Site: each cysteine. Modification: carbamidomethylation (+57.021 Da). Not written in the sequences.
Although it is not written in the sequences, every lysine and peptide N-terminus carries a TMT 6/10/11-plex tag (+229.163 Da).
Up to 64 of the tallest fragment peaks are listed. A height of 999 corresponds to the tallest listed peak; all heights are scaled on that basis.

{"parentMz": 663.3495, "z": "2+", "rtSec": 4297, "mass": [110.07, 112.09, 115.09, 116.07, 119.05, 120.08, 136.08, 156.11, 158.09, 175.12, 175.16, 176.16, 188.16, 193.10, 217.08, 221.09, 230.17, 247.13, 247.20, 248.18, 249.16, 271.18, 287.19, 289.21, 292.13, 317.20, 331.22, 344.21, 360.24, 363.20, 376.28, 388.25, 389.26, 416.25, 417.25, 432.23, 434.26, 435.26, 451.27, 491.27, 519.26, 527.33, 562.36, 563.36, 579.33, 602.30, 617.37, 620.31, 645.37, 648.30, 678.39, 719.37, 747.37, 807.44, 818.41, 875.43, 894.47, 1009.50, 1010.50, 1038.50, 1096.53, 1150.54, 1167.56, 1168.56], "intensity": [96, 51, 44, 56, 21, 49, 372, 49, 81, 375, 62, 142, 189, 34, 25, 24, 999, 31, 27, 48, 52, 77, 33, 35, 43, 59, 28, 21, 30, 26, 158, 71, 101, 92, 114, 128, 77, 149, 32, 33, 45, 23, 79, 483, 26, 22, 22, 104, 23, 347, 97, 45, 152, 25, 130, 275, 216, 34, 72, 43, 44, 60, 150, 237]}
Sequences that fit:
1. SDSEVAGYIR | near certain
Molecular formula: C54[13C]4H93N14[15N]O20
Calculated monoisotopic mass: 1324.6826 Da
Precursor mass error: +1.4 ppm
Bond coverage: 9 of 9
Protein: Probable serine carboxypeptidase CPVL (CPVL, Q9H3G5)
Position in protein: 424-433
Observed mass: 1324.684 Da
Peaks accounted for:
immonium R-NH3	112.09
immonium Y	136.08
y1-NH3	158.09
y1	175.12
cleaved tag	230.17
y2-NH3	271.18
a1	289.21
AGY internal	292.13
b1	317.20
b2	432.23
y3	451.27
a3	491.27
b3	519.26
y5	579.33
a4	620.31
b4	648.30
y6	678.39
a5	719.37
b5	747.37
y7	807.44
b6	818.41
b7	875.43
y8	894.47
y9	1009.50
a8	1010.50
b8	1038.50

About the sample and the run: The sample analysed here came from Homo sapiens. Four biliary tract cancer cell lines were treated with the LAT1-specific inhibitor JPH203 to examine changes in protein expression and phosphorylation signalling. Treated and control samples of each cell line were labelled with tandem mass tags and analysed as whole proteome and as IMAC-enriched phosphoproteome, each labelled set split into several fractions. Conditions of this sample: strain: KKU-213; material: biliary tract cancer cells; extract: whole proteome. Protein cleavage by trypsin. Run on Q Exactive.